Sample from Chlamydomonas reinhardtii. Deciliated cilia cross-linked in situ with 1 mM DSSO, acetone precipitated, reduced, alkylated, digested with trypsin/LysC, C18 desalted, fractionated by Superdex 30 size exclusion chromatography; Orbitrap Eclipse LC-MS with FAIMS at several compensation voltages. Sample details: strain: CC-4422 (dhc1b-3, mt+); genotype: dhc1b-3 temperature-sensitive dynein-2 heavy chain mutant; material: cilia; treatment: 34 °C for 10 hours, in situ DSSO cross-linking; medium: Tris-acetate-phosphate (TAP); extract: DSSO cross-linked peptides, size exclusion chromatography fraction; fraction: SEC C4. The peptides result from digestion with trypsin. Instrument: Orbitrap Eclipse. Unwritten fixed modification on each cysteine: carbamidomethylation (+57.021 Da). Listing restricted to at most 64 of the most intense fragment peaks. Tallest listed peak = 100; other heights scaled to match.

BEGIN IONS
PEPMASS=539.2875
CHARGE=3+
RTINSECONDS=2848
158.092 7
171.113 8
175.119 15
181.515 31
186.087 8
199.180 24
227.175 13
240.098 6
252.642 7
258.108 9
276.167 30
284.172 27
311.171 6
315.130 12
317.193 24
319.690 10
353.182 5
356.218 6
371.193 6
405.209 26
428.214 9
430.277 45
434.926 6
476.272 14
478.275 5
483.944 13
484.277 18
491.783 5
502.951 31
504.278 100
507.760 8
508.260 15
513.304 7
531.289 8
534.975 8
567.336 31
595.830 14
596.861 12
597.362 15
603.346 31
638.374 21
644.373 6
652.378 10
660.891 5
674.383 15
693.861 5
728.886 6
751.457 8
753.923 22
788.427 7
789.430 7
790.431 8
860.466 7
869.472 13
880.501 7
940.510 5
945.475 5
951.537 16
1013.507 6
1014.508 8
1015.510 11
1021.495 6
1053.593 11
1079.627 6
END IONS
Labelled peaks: y1-17 = 158.092; y1 = 175.119; a2 = 199.180; b2 = 227.175; y4^2 = 252.642; y2 = 276.167; internal LEQ-18 = 353.182; b3 = 356.218; internal LEQ = 371.193; y3 = 405.209; b4 = 484.277; y4 = 504.278; b5 = 597.362; y5 = 603.346; y6 = 674.383; y7 = 788.427; b9 = 1013.507
Best candidate: ILEQLCANAVVETR (confidence 0.99)
Mods: only the fixed ones | Molecular formula: C68H118N20O23S | Theoretical neutral mass: 1614.8399 Da | Matched intensity: 37% | Protein's organism: Chlamydomonas reinhardtii | Observed mass: 1614.841 Da